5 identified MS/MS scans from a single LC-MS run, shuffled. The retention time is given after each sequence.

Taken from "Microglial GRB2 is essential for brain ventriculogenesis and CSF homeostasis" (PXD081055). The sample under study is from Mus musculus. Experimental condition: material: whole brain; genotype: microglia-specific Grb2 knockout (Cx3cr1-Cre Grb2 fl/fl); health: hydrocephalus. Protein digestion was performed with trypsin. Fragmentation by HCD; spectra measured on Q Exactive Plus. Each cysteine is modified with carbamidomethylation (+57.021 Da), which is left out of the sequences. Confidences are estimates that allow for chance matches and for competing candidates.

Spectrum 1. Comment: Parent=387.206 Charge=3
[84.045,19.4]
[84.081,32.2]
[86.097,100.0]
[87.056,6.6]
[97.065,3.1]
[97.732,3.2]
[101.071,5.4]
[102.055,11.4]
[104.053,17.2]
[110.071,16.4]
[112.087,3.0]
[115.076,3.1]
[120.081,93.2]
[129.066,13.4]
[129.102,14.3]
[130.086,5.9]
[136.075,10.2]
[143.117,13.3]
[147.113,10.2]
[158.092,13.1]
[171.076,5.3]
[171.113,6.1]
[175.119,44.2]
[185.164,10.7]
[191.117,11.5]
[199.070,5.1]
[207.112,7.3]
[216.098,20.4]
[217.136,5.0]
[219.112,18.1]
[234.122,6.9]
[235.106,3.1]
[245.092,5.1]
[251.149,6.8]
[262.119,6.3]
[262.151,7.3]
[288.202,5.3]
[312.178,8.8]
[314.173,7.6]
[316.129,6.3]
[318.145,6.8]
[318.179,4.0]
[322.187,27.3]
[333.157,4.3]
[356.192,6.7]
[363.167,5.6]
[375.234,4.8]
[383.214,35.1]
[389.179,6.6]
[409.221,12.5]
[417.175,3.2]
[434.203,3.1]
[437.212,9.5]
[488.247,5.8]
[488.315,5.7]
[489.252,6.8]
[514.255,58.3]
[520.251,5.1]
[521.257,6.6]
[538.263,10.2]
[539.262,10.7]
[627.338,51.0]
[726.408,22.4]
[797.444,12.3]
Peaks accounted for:
- 175.119: y(1)+
- 312.178: y(2)+
- 383.214: y(3)+
- 514.255: y(4)+
- 627.338: y(5)+
- 314.173: y(5)++
- 726.408: y(6)+
- 797.444: y(7)+
- 216.098: b(2)+
- 363.167: b(3)+
- 434.203: b(4)+
- 158.092: y(1)-NH3+
- 199.070: b(2)-NH3+
- 417.175: b(4)-NH3+
- 143.117: internal AV-CO
- 171.113: internal AV
- 191.117: internal FA-CO
- 219.112: internal FA
- 234.122: internal NF-CO
- 262.119: internal NF
- 318.179: internal FAV
- 333.157: internal NFA
- 86.097: Imm-L/I
- 87.056: Imm-N
- 104.053: Imm-M
- 110.071: Imm-H
- 112.087: Imm-R-NH3
- 120.081: Imm-F
Possible sequences:
* TNFAVLMAHR	high
RT: 78.2 min

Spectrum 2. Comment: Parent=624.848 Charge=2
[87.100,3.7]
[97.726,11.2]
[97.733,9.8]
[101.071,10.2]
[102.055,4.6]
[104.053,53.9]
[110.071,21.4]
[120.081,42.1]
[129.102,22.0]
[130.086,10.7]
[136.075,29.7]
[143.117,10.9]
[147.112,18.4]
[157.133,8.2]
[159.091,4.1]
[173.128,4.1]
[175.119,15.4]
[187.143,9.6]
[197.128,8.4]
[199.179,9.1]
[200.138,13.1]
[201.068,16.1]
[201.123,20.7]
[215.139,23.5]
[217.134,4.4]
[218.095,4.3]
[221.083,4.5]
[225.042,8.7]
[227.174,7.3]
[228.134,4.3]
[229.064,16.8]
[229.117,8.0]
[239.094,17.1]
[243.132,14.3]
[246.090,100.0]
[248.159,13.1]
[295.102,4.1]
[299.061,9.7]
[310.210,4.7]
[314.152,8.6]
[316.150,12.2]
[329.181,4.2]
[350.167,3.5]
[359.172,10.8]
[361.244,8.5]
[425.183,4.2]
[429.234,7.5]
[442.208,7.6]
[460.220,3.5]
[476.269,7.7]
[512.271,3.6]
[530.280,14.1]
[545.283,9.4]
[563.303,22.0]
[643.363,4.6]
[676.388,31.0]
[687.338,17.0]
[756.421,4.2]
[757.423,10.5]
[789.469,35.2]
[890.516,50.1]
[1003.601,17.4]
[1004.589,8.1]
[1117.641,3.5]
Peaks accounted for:
- 147.112: y(1)+
- 248.159: y(2)+
- 361.244: y(3)+
- 476.269: y(4)+
- 563.303: y(5)+
- 676.388: y(6)+
- 789.469: y(7)+
- 890.516: y(8)+
- 1003.601: y(9)+
- 1117.641: y(10)+
- 246.090: b(2)+
- 359.172: b(3)+
- 460.220: b(4)+
- 129.102: y(1)-H2O+
- 130.086: y(1)-NH3+
- 229.064: b(2)-NH3+
- 442.208: b(4)-H2O+
- 218.095: a(2)+
- 173.128: internal LS-CO
- 187.143: internal IT-CO
- 197.128: internal IT-H2O
- 199.179: internal LL-CO
- 200.138: internal NI-CO
- 201.123: internal LS
- 215.139: internal IT
- 227.174: internal LL
- 228.134: internal NI
- 229.117: internal DI
- 316.150: internal LSD
- 329.181: internal NIT
- 429.234: internal LLSD
- 104.053: Imm-M
Possible sequences:
* MNITLLSDITK	high
RT: 123.5 min

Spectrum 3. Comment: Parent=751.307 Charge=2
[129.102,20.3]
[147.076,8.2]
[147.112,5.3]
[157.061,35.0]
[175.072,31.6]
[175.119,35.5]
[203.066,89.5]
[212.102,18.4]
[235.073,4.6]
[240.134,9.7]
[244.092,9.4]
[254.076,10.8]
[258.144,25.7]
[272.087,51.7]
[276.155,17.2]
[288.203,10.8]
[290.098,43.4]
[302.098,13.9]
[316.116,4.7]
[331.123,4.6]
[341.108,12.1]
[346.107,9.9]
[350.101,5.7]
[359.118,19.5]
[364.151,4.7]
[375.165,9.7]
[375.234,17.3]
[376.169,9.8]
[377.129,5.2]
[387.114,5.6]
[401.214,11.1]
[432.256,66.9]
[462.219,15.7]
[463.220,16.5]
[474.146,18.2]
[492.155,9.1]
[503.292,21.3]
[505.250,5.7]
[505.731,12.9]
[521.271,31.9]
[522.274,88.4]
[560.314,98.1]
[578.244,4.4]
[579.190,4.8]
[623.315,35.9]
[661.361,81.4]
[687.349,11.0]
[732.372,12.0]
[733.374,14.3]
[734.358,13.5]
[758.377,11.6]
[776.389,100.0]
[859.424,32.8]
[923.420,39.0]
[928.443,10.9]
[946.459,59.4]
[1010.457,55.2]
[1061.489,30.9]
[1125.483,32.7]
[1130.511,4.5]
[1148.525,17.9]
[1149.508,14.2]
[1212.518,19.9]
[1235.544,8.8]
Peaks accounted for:
- 175.119: y(1)+
- 288.203: y(2)+
- 375.234: y(3)+
- 432.256: y(4)+
- 503.292: y(5)+
- 560.314: y(6)+
- 661.361: y(7)+
- 776.389: y(8)+
- 923.420: y(9)+
- 462.219: y(9)++
- 1010.457: y(10)+
- 505.731: y(10)++
- 1125.483: y(11)+
- 1212.518: y(12)+
- 203.066: b(2)+
- 290.098: b(3)+
- 377.129: b(4)+
- 492.155: b(5)+
- 579.190: b(6)+
- 758.377: y(8)-H2O+
- 859.424: y(9)-CH4SO+
- 946.459: y(10)-CH4SO+
- 1061.489: y(11)-CH4SO+
- 1235.544: y(13)-CH4SO+
- 272.087: b(3)-H2O+
- 359.118: b(4)-H2O+
- 474.146: b(5)-H2O+
- 175.072: a(2)+
- 235.073: internal SM(ox)
- 240.134: internal GSI-H2O
- 258.144: internal GSI
- 350.101: internal DSM(ox)
Possible sequences:
* SDSSDSM(ox)DTGAGSIR	high
RT: 22.3 min

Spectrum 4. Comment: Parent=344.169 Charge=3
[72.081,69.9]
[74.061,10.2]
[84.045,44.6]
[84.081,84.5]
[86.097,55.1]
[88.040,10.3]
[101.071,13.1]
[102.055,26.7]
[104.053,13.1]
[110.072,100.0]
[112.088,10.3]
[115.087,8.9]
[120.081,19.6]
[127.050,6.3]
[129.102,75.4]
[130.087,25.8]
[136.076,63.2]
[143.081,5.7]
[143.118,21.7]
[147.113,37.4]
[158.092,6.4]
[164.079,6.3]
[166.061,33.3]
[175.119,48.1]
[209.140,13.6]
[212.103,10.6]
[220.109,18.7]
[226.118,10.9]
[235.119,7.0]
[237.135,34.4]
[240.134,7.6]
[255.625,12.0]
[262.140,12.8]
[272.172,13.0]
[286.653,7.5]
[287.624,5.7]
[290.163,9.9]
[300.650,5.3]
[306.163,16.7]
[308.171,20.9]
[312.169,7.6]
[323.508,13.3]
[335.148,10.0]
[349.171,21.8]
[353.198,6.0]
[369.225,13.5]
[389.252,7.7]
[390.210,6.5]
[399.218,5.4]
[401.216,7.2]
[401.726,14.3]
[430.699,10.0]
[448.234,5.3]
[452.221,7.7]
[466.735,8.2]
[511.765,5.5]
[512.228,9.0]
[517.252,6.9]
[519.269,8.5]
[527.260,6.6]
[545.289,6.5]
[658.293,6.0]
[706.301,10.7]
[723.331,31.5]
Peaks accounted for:
- 147.113: y(1)+
- 74.061: y(1)++
- 262.140: y(2)+
- 349.171: y(3)+
- 512.228: y(4)+
- 723.331: y(6)+
- 430.699: y(7)++
- 308.171: b(3)+
- 519.269: b(5)+
- 129.102: y(1)-H2O+
- 130.087: y(1)-NH3+
- 706.301: y(6)-NH3+
- 290.163: b(3)-H2O+
- 143.118: a(2)+
- 448.234: internal VHPN
- 72.081: Imm-V
- 84.081: Imm-K-NH3
- 88.040: Imm-D
- 110.072: Imm-H
- 136.076: Imm-Y
Possible sequences:
* AVHPNYSDK	high
RT: 18.3 min

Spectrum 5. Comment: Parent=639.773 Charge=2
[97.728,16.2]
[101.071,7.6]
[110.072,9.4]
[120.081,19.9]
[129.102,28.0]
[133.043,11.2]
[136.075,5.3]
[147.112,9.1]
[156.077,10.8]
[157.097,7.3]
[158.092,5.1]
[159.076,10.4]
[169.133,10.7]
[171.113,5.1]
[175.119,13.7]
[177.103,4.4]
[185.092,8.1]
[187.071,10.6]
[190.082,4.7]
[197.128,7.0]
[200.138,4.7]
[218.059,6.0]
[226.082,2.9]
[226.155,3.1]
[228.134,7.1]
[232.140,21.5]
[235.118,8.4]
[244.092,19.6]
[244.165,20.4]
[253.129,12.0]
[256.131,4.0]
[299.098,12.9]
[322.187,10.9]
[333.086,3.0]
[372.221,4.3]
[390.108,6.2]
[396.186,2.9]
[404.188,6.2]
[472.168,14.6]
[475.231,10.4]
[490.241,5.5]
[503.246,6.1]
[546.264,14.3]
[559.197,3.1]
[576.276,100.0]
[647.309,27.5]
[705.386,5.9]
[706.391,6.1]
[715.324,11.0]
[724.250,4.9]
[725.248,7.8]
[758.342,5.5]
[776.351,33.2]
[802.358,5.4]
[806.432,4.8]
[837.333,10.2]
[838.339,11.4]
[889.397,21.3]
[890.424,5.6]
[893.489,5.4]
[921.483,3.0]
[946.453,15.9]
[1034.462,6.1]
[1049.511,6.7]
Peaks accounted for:
- 175.119: y(1)+
- 232.140: y(2)+
- 404.188: y(4)+
- 546.264: y(6)+
- 647.309: y(7)+
- 776.351: y(8)+
- 946.453: y(10)+
- 333.086: b(3)+
- 390.108: b(4)+
- 158.092: y(1)-NH3+
- 758.342: y(8)-H2O+
- 244.092: internal AGN(deam)
- 133.043: Imm-C(cam)
Possible sequences:
* DGCGLETAAGN(deam)GR	high
RT: 31.1 min